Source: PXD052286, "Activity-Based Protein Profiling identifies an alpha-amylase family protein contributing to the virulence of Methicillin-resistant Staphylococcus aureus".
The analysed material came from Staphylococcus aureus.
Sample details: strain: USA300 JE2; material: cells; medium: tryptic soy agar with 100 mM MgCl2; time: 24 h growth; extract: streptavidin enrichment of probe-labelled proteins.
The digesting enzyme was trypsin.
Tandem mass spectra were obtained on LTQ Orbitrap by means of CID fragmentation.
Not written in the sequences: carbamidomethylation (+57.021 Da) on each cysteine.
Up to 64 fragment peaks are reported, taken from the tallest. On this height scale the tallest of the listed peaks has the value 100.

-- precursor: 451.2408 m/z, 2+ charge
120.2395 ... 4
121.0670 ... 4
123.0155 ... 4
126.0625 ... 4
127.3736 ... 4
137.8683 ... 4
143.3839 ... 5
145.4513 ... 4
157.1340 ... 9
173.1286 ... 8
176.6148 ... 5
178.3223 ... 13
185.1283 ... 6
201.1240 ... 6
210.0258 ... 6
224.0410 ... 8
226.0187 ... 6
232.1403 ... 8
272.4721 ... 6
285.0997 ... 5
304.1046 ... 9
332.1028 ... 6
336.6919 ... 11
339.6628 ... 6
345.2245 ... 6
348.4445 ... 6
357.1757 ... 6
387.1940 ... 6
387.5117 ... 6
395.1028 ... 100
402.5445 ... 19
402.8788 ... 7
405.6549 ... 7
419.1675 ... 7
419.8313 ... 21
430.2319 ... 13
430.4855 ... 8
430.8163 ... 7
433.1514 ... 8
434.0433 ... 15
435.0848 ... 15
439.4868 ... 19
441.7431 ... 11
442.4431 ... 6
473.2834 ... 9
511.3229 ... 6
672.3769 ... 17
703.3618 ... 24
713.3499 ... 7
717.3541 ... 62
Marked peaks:
232.1403 → y2 +GR
345.2245 → y3 +I
473.2834 → y4 +Q
717.3541 → y6 +DE
185.1283 → b2 +AI
157.1340 → a2
Top hit: AIDEQIGR (0.95)
Mods: none; Molecular formula: C37H64N12O14; Calculated monoisotopic mass: 900.4665 Da; Mass error: +0.6 ppm; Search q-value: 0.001; Order taken from the database: A1-I2, D3-E4, G7-R8